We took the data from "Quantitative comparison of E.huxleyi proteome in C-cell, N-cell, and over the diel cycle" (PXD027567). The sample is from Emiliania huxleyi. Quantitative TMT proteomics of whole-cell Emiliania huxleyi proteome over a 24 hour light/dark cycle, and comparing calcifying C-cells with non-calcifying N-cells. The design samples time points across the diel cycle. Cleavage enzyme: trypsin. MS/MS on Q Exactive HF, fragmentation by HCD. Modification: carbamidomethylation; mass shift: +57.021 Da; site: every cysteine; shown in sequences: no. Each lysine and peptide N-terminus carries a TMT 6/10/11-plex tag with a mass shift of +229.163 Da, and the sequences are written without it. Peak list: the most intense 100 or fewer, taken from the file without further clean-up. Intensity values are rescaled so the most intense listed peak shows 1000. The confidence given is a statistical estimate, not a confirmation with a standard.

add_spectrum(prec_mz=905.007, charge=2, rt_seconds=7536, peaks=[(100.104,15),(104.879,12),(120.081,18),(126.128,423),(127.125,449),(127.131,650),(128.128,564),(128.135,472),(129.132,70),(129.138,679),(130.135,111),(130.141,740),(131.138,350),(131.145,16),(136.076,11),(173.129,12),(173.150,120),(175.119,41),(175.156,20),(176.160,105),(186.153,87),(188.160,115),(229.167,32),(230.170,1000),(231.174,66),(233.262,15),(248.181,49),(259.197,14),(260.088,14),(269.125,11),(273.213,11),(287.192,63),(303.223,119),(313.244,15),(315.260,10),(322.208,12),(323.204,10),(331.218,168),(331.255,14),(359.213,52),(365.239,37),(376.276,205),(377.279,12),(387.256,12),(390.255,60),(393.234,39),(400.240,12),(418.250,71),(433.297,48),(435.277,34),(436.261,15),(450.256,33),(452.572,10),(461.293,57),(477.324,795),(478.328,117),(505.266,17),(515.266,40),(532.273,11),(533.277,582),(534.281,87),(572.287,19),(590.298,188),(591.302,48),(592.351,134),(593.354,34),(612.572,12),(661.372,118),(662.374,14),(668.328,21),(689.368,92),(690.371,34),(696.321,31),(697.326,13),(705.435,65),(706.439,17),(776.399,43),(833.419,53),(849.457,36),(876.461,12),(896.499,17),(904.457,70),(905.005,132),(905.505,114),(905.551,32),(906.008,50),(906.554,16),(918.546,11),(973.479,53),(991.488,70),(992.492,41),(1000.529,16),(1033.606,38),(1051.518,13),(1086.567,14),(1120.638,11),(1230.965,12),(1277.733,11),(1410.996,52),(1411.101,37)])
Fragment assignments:
  376.276 y1+ +K
  477.324 y2+ +T
  592.351 y3+ +D
  705.435 y4+ +L
  1033.606 y8+
  1120.638 y9+ +S
  331.218 b1+ +T
  418.250 b2+ +S
  533.277 b3+ +D
  590.298 b4+ +G
  689.368 b5+ +V
  776.399 b6+ +S
  833.419 b7+ +G
  991.488 b9+ +AS
  400.240 b2-H2O+
  515.266 b3-H2O+
  572.287 b4-H2O+
  973.479 b9-H2O+
  1086.567 b10-H2O+
  303.223 a1+
  390.255 a2+
  661.372 a5+
  896.499 p-NH3++
  905.005 p++
  260.088 int(SDG)
  230.170 intact tag
  126.128 reporter ion
  127.125 reporter ion
  127.131 reporter ion
  128.128 reporter ion
  128.135 reporter ion
  129.132 reporter ion
  129.138 reporter ion
  130.135 reporter ion
  130.141 reporter ion
  131.138 reporter ion
  131.145 reporter ion
  231.174 intact tag iso1
  377.279 y1+ iso1
  478.328 y2+ iso1
  534.281 b3+ iso1
  591.302 b4+ iso1
  593.354 y3+ iso1
  662.374 a5+ iso1
  690.371 b5+ iso1
  706.439 y4+ iso1
  905.505 p++ iso1
  906.008 p++ iso2
  992.492 b9+ iso1
Hits:
  TSDGVSGASILDTK - 0.99
Modified residues: only the fixed ones | Elemental formula: C71[13C]8H135N17[15N]2O28 | Monoisotopic mass: 1807.9933 Da | Cleavages seen: 12 of 13 | Observed mass: 1807.999 Da | Order not fixed by the main ion series: A8-S9